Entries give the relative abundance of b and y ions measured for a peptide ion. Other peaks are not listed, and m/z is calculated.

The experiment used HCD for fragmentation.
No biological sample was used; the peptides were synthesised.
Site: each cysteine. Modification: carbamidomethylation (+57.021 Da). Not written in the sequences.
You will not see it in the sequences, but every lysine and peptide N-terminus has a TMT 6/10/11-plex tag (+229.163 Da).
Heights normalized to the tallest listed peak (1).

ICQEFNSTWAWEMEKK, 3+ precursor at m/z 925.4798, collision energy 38
mz[343.254] = 0.78 (b1); mz[367.270] = 0.06 (y2++); mz[376.276] = 1.00 (y1); mz[497.312] = 0.15 (y4++); mz[503.285] = 0.41 (b2); mz[631.344] = 0.39 (b3)
mz[654.873] = 0.13 (y6++); mz[733.534] = 0.24 (y2); mz[760.386] = 0.88 (b4); mz[862.576] = 0.12 (y3); mz[907.455] = 0.45 (b5); mz[993.617] = 0.13 (y4)
mz[1021.497] = 0.42 (b6); mz[1108.529] = 0.22 (b7); mz[1122.659] = 0.26 (y5); mz[1209.577] = 0.24 (b8); mz[1308.739] = 0.18 (y6); mz[1379.776] = 0.09 (y7)
mz[1466.694] = 0.09 (b10)

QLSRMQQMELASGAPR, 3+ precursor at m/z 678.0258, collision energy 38
mz[175.119] = 0.89 (y1); mz[272.172] = 0.56 (y2); mz[343.209] = 0.11 (y3); mz[357.727] = 0.33 (b4++); mz[358.229] = 0.78 (b1); mz[400.230] = 0.33 (y4)
mz[471.313] = 0.44 (b2); mz[487.262] = 0.78 (y5); mz[551.305] = 0.33 (b7++); mz[558.299] = 0.78 (y6); mz[616.826] = 0.22 (b8++); mz[671.383] = 0.89 (y7)
mz[681.347] = 1.00 (b9++); mz[737.889] = 0.33 (b10++); mz[773.408] = 0.33 (b11++); mz[800.426] = 0.56 (y8); mz[816.924] = 0.11 (b12++); mz[837.924] = 0.33 (y15++)
mz[845.434] = 0.33 (b13++); mz[880.953] = 0.11 (b14++); mz[929.479] = 0.22 (b15++); mz[931.467] = 0.56 (y9); mz[1059.525] = 0.11 (y10); mz[1318.624] = 0.11 (y12)

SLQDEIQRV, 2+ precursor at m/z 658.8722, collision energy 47
mz[118.086] = 0.04 (y1); mz[274.187] = 0.13 (y2); mz[317.202] = 0.52 (b1); mz[402.246] = 0.06 (y3); mz[430.286] = 0.42 (b2); mz[515.330] = 0.15 (y4)
mz[558.345] = 0.26 (b3); mz[644.373] = 0.26 (y5); mz[673.372] = 1.00 (b4); mz[759.400] = 0.05 (y6); mz[802.414] = 0.51 (b5); mz[915.498] = 0.05 (b6)
mz[1000.542] = 0.03 (y8)

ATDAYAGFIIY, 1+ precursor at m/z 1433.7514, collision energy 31
mz[301.207] = 0.09 (b1); mz[402.255] = 0.06 (b2); mz[517.282] = 0.63 (b3); mz[588.319] = 0.45 (b4); mz[751.382] = 0.66 (b5); mz[822.419] = 0.49 (b6)
mz[879.441] = 0.66 (b7); mz[1026.509] = 1.00 (b8); mz[1139.593] = 0.60 (b9); mz[1252.677] = 0.21 (b10)

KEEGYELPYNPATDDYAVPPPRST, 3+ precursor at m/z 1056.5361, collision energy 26
mz[327.682] = 0.01 (y6++); mz[423.260] = 0.01 (b3++); mz[557.304] = 0.05 (y5); mz[597.824] = 0.07 (b6++); mz[654.357] = 1.00 (y6); mz[702.892] = 0.04 (b8++)
mz[743.862] = 0.03 (y14++); mz[753.425] = 0.04 (y7); mz[784.424] = 0.08 (b9++); mz[824.462] = 0.03 (y8); mz[841.445] = 0.26 (b10++); mz[889.972] = 0.02 (b11++)
mz[925.490] = 0.04 (b12++); mz[930.942] = 0.04 (y17++); mz[976.014] = 0.03 (b13++); mz[987.526] = 0.04 (y9); mz[1033.528] = 0.04 (b14++); mz[1091.041] = 0.07 (b15++)
mz[1102.553] = 0.02 (y10); mz[1172.573] = 0.04 (b16++); mz[1194.641] = 0.03 (b6); mz[1208.091] = 0.11 (b17++); mz[1217.580] = 0.02 (y11); mz[1257.626] = 0.25 (b18++)
mz[1307.725] = 0.08 (b7); mz[1318.627] = 0.01 (y12); mz[1486.717] = 0.04 (y14)

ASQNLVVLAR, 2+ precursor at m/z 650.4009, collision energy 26
mz[175.119] = 1.00 (y1); mz[246.156] = 0.11 (y2); mz[301.207] = 0.54 (b1); mz[359.240] = 0.11 (y3); mz[388.239] = 0.14 (b2); mz[458.309] = 0.13 (y4)
mz[516.298] = 0.18 (b3); mz[557.377] = 0.13 (y5); mz[630.341] = 0.29 (b4); mz[670.461] = 0.09 (y6); mz[743.425] = 0.48 (b5); mz[784.504] = 0.16 (y7)
mz[842.493] = 0.64 (b6); mz[912.562] = 0.11 (y8); mz[941.562] = 0.68 (b7); mz[999.595] = 0.59 (y9); mz[1054.646] = 0.31 (b8); mz[1125.683] = 0.46 (b9)

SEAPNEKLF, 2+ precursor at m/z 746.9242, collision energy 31
mz[317.202] = 0.17 (b1); mz[446.245] = 0.65 (b2); mz[488.787] = 0.02 (y6++); mz[517.282] = 0.64 (b3); mz[607.843] = 0.82 (b7++); mz[636.428] = 0.30 (y3)
mz[664.385] = 0.91 (b8++); mz[728.378] = 0.10 (b5); mz[765.471] = 0.11 (y4); mz[857.420] = 0.30 (b6); mz[879.514] = 0.07 (y5); mz[976.567] = 1.00 (y6)
mz[1047.604] = 0.47 (y7); mz[1176.646] = 0.21 (y8)

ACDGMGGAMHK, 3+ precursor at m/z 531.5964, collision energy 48
mz[257.171] = 0.39 (y2++); mz[301.207] = 0.20 (b1); mz[322.691] = 0.02 (y3++); mz[358.210] = 0.03 (y4++); mz[376.276] = 1.00 (y1); mz[461.238] = 0.17 (b2)
mz[513.335] = 0.40 (y2); mz[576.265] = 0.61 (b3); mz[633.286] = 0.81 (b4); mz[644.375] = 0.06 (y3); mz[715.412] = 0.02 (y4); mz[764.327] = 0.09 (b5)
mz[772.434] = 0.02 (y5); mz[821.348] = 0.13 (b6); mz[829.455] = 0.03 (y6); mz[878.370] = 0.32 (b7); mz[949.407] = 0.08 (b8)

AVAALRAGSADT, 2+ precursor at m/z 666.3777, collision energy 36
mz[120.066] = 0.03 (y1); mz[235.092] = 0.06 (y2); mz[301.207] = 0.36 (b1); mz[400.276] = 0.20 (b2); mz[406.271] = 0.16 (b6++); mz[441.790] = 0.02 (b7++)
mz[470.301] = 0.03 (b8++); mz[471.313] = 0.14 (b3); mz[513.817] = 0.04 (b9++); mz[521.220] = 0.01 (y6); mz[542.350] = 0.25 (b4); mz[549.335] = 0.06 (b10++)
mz[606.849] = 1.00 (b11++); mz[655.434] = 0.14 (b5); mz[677.321] = 0.02 (y7); mz[790.405] = 0.02 (y8); mz[861.442] = 0.04 (y9); mz[932.480] = 0.10 (y10)
mz[1031.548] = 0.10 (y11)

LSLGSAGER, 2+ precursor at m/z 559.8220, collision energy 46
mz[175.119] = 1.00 (y1); mz[304.162] = 0.05 (y2); mz[343.254] = 0.35 (b1); mz[361.183] = 0.07 (y3); mz[430.286] = 0.46 (b2); mz[432.220] = 0.09 (y4)
mz[519.252] = 0.03 (y5); mz[543.370] = 0.20 (b3); mz[576.274] = 0.14 (y6); mz[600.392] = 0.35 (b4); mz[687.424] = 0.36 (b5); mz[689.358] = 0.08 (y7)
mz[758.461] = 0.08 (b6); mz[776.390] = 0.27 (y8); mz[815.482] = 0.11 (b7)